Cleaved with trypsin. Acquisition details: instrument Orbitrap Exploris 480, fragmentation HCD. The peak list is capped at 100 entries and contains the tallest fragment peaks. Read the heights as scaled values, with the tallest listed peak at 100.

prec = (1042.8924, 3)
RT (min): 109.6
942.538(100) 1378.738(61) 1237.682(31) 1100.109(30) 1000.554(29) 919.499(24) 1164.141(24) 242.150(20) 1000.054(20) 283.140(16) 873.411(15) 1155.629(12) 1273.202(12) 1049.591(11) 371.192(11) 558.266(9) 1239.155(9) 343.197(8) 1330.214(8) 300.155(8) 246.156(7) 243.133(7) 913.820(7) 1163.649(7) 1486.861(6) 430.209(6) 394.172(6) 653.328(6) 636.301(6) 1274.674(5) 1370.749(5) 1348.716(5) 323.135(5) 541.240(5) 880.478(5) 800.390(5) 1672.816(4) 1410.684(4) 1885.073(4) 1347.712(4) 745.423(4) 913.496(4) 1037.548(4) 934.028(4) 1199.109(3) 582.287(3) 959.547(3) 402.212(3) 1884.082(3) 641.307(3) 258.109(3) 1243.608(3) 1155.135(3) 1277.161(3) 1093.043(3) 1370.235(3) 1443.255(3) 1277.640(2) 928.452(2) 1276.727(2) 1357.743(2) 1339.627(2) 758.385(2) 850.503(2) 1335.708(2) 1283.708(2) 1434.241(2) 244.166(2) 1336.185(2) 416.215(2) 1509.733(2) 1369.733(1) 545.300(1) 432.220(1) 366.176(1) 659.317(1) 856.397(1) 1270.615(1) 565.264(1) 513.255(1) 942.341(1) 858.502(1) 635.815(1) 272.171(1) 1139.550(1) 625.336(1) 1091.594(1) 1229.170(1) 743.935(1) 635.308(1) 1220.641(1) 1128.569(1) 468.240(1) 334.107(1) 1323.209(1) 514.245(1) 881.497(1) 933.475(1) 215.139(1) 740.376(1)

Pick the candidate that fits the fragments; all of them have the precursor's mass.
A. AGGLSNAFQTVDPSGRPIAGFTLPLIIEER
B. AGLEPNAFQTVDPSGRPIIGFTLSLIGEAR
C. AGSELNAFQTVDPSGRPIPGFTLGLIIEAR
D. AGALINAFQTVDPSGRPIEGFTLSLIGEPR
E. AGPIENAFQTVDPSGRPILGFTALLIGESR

Answer: B
Totals of matched b and y ions: 1 for A, 31 for B, 1 for C, 1 for D and 24 for E.

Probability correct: 0.99
Interpreted peaks:
215.14 internal-TL
242.15 b(3)
243.13 internal-LE
246.16 y(2)
258.11 internal-GEA
283.14 internal-PNA
300.16 internal-GLE
343.20 a(4)
371.19 b(4)
430.21 internal-PNAF
432.22 y(4)
468.24 b(5)
545.30 y(5)
558.27 internal-PNAFQ
565.26 b(6)-NH3
582.29 b(6)
635.31 b(7)-H2O
636.30 b(7)-NH3
653.33 b(7)
659.32 internal-PNAFQT
743.94 y(14) 2+
745.42 y(7)
800.39 b(8)
850.50 y(16) 2+
858.50 y(8)
928.45 b(9)
934.03 y(18)-NH3 2+
942.54 y(18) 2+
959.55 y(9)
1000.05 y(19) 2+
1000.55 y(19) 2+ M+1
1049.59 y(20) 2+
1091.59 y(21)-NH3 2+
1100.11 y(21) 2+
1128.57 b(11)
1155.14 y(22)-H2O 2+
1155.63 y(22)-NH3 2+
1163.65 y(11)
1164.14 y(22) 2+
1229.17 y(23)-NH3 2+
1237.68 y(23) 2+
1243.61 b(12)
1273.20 y(24) 2+
1276.73 y(12)
1330.21 y(25) 2+
1369.73 y(26)-H2O 2+
1370.24 y(26)-NH3 2+
1378.74 y(26) 2+
1434.24 y(27)-H2O 2+
1443.26 y(27) 2+
1486.86 y(14)
1884.08 y(18)
1885.07 y(18) M+1